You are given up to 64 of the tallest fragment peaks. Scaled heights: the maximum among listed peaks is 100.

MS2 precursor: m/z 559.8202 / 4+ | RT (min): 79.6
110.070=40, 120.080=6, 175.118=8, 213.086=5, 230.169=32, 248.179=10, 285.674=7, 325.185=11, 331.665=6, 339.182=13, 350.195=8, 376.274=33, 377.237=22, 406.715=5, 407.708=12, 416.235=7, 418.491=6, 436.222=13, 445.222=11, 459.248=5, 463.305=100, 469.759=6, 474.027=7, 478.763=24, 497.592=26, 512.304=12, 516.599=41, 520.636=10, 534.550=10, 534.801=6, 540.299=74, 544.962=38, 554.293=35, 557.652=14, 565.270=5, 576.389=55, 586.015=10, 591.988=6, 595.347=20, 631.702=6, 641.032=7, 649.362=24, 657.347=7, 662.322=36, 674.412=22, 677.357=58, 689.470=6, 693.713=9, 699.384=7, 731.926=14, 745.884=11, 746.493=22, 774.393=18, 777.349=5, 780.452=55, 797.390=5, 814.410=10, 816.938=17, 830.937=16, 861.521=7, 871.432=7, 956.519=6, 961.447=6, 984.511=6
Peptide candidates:
1. [TMT6plex]-FYHPDK[TMT6plex]EDGLLSK[TMT6plex] - 0.99
Chemical formula: C95[13C]12H165N20[15N]3O28; Monoisotopic mass: 2235.2508 Da; Error: +0.4 ppm; Explained intensity: 71%; From protein: Complement C3 (C3, A0ABI8ASK7); Location: 1570-1582; Observed mass: 2235.252 Da; Order not fixed by the main ion series: none
Annotation:
y1	376.274
y2	463.305
y3	576.389
y4	689.470
y5	746.493
y6	861.521
y8^2	674.412
y9^2	731.926
y10^2	780.452
y10^3	520.636
b1	377.237
b2	540.299
b3	677.357
b3^2	339.182
b5^2	445.222
b6^3	416.235
b7^3	459.248
b8^2	745.884
b8^3	497.592
b9^2	774.393
b9^3	516.599
b10^2	830.937
b10^3	554.293
b11^3	591.988
b5-H2O	871.432
a2	512.304
a3	649.362
internal PD	213.086
internal PDK[TMT6plex]E	699.384
internal PDK[TMT6plex]ED	814.410
immonium H	110.070
immonium F	120.080
tag ion	230.169

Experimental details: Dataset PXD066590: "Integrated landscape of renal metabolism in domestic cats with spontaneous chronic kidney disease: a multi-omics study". Organism of origin: Felis catus. Digest: trypsin. The instrument was Orbitrap Fusion Lumos.